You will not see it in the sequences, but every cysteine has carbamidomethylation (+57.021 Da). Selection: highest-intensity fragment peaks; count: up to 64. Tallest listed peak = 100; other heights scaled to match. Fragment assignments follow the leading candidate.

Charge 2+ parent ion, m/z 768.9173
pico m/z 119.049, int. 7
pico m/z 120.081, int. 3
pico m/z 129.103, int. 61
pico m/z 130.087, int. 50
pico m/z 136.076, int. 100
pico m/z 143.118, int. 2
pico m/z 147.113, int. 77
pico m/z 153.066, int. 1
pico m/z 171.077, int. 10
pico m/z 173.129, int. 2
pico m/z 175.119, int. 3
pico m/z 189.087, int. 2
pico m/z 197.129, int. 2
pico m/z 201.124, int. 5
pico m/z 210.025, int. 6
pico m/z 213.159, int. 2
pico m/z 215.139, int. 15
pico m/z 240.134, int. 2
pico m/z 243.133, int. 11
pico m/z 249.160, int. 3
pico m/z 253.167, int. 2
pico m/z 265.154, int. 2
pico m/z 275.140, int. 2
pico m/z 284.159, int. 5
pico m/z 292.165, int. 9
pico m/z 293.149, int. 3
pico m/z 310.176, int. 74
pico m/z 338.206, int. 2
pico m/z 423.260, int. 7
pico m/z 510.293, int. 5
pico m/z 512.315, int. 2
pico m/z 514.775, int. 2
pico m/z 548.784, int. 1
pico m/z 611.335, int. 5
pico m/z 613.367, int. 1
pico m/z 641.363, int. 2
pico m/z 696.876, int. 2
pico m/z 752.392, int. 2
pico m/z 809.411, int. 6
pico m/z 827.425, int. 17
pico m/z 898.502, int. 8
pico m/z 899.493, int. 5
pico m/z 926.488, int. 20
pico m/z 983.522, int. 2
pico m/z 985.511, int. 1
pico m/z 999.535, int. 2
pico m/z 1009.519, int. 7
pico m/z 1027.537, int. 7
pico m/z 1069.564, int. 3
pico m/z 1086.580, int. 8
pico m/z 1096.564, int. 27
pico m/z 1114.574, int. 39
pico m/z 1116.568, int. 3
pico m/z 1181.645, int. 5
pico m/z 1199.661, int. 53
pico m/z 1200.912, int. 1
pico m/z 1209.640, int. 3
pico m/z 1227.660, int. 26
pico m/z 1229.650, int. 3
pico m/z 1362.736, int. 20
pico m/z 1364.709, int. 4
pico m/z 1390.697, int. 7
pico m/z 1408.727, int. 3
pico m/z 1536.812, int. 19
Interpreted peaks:
| m/z | ion |
|---|---|
| 147.11 | y1 |
| 310.18 | y2 |
| 423.26 | y3 |
| 510.29 | y4 |
| 611.34 | y5 |
| 243.13 | b2 |
| 512.32 | b4 |
| 641.36 | b5 |
| 827.43 | b7 |
| 926.49 | b8 |
| 1027.54 | b9 |
| 1114.57 | b10 |
| 1227.66 | b11 |
| 1390.70 | b12 |
| 129.10 | y1-H2O |
| 130.09 | y1-NH3 |
| 292.17 | y2-H2O |
| 293.15 | y2-NH3 |
| 338.21 | b3-H2O |
| 752.39 | b6-H2O |
| 809.41 | b7-H2O |
| 1009.52 | b9-H2O |
| 1096.56 | b10-H2O |
| 548.78 | b10-H2O(2+) |
| 1209.64 | b11-H2O |
| 215.14 | a2 |
| 613.37 | a5 |
| 898.50 | a8 |
| 1086.58 | a10 |
| 1199.66 | a11 |
| 171.08 | int TS-H2O |
| 173.13 | int VT-CO |
| 189.09 | int TS |
| 201.12 | int VT |
| 136.08 | Y immonium |
Top hit: ELIREEGVTSLYK [0.99]
Mods: none
Calculated mass: 1535.8195 Da
Error: +0.3 ppm
Share of listed intensity explained: 85%
Bonds covered: 9 of 12
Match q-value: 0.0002
Taxon: Mus musculus
Stretches of unproven order: E1-L2, I3-R4, E6-G7

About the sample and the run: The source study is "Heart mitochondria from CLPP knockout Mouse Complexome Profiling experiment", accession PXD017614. Sample organism: Mus musculus. Experimental condition: material: heart mitochondria; extract: digitonin, BN-PAGE gel slices. The peptides result from digestion with trypsin. What were the spectra measured on? Q Exactive. Fragments with a clear isotope pattern were recalculated as singly charged ions.